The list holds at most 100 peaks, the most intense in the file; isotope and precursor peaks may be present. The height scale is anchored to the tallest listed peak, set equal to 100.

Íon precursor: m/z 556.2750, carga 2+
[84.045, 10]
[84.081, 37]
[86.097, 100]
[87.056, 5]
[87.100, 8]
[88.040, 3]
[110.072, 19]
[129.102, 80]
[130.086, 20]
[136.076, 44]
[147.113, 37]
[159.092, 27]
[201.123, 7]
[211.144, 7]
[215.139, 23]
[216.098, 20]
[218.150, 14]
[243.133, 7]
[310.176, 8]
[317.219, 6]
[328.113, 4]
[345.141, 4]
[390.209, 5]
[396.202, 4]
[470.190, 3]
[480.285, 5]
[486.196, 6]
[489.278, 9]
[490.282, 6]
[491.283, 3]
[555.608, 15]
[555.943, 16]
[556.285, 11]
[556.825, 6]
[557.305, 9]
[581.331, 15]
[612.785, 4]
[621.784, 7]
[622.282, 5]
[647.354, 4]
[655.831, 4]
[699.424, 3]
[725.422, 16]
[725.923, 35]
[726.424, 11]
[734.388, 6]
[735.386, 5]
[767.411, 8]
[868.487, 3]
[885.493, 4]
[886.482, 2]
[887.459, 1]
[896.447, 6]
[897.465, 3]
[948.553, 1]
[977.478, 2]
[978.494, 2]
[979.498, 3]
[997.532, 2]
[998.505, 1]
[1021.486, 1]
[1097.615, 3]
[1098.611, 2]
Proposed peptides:
1. TNEWTYVAK 99%
Chemical formula: C51H74N12O16
Monoisotopic mass: 1110.5346 Da
Precursor error: +0.8 ppm
Intensity explained: 47%
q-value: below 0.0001
Organism: Mus musculus
Ions assigned: [(129.102, "y(1)-H2O"), (136.076, "imm(Y)"), (147.113, "y(1)"), (84.081, "imm(K-NH3)"), (159.092, "imm(W)"), (216.098, "b(2)"), (130.086, "y(1)-NH3"), (581.331, "y(5)"), (218.150, "y(2)"), (84.045, "imm(E-H2O)"), (767.411, "y(6)"), (201.123, "y(2)-NH3"), (896.447, "y(7)"), (317.219, "y(3)"), (87.056, "imm(N)"), (480.285, "y(4)"), (328.113, "b(3)-NH3"), (345.141, "b(3)")]

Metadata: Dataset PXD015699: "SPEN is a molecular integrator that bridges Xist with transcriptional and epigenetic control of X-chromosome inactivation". The analysed material came from Mus musculus. Digested with trypsin. Fragment spectra were generated by HCD and measured on Q Exactive HF-X.